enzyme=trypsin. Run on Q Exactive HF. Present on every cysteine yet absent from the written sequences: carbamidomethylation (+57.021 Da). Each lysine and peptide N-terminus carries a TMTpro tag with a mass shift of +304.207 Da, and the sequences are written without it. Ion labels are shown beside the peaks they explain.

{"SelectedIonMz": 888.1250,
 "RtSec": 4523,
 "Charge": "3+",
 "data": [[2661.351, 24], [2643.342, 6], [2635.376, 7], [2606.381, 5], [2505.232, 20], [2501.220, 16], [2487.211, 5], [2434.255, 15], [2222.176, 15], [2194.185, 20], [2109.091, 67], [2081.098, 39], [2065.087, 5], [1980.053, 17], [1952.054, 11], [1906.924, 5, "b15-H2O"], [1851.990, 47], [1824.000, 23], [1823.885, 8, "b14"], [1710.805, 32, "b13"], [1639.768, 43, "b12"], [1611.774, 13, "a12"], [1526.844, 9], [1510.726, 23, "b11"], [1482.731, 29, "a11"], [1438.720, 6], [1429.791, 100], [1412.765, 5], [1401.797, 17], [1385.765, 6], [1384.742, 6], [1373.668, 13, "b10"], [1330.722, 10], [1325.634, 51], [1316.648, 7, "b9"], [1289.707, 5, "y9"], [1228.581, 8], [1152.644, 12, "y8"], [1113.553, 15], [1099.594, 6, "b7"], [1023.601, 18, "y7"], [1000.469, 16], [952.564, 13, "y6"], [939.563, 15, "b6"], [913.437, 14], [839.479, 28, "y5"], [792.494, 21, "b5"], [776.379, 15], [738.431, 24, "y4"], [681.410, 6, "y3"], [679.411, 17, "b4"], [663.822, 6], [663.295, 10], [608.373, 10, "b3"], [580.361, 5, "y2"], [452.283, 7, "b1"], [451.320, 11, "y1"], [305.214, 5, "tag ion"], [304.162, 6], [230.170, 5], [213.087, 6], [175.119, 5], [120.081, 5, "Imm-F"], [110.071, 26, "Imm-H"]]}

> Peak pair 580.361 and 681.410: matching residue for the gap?
Spacing 101.049 -> threonine (T), residue mass 101.048.

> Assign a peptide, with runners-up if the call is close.
FGVALFCGCGHEALTGTEK
Chance of being right: 99%